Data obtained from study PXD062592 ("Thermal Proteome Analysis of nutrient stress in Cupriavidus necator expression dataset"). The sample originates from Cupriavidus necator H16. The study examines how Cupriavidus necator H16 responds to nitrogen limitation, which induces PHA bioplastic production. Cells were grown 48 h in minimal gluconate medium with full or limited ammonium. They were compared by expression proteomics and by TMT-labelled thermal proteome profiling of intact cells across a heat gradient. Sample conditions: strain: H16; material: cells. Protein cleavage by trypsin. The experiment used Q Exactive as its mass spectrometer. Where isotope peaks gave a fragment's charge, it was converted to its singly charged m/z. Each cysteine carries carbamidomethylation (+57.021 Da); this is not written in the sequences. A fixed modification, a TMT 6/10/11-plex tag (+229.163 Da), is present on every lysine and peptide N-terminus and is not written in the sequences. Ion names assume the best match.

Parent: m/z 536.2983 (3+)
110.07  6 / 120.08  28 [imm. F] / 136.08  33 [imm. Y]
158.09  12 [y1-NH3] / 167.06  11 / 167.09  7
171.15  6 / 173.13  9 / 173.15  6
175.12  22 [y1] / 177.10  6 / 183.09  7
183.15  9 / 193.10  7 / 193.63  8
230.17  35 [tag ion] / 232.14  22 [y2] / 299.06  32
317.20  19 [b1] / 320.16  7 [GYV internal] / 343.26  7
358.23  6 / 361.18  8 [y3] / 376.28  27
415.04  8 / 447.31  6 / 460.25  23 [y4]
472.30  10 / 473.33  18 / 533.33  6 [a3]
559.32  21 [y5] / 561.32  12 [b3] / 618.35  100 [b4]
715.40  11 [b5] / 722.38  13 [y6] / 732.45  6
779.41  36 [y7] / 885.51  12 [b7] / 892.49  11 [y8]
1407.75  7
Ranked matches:
1) SPFGPLGYVVEGR (almost certain, 99%)
Modifications: only the fixed ones
Chemical formula: C72[13C]4H116N17[15N]O20
Theoretical neutral mass: 1605.8718 Da
Precursor mass error: +0.8 ppm
Intensity explained: 67%
Backbone bonds with an ion: 11 of 12
Protein match: Asparaginase (ansA, Q0KAG0)
Location: 222-234
Species: Cupriavidus necator